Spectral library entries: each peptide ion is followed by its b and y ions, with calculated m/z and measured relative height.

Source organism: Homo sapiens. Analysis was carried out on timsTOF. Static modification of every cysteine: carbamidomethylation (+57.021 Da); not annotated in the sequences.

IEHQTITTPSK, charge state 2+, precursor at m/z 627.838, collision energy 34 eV
331.198 90 y3
380.193 83 b3
432.245 94 y4
508.251 56 b4
533.293 69 y5
609.299 96 b5
646.377 51 y6
722.383 40 b6
747.425 100 y7
823.431 69 b7
875.483 98 y8
924.479 11 b8
1012.542 48 y9
1141.585 45 y10

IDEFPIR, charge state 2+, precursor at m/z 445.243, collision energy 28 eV
288.203 70 y2
358.161 100 b3
385.256 70 y3
532.324 94 y4
661.367 52 y5
776.394 37 y6

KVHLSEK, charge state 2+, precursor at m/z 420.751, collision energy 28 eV
363.187 64 y3
365.230 25 b3
476.271 100 y4
478.314 27 b4
613.330 84 y5
694.388 36 b6
712.399 23 y6

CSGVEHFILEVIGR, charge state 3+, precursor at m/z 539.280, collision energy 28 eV
232.140 100 y2
345.224 39 y3
409.169 62 b7++
444.293 39 y4
533.202 37 b5
573.336 43 y5
606.840 70 y10++
656.375 64 y11++
670.261 29 b6
684.885 56 y12++
686.420 52 y6
728.401 76 y13++
799.504 28 y7
946.572 50 y8
1172.541 29 b10

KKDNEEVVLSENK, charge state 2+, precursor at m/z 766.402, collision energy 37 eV
261.156 88 y2
477.230 62 y4
486.267 76 b4
590.314 89 y5
689.383 43 y6
788.451 100 y7
843.421 28 b7
1055.573 48 b9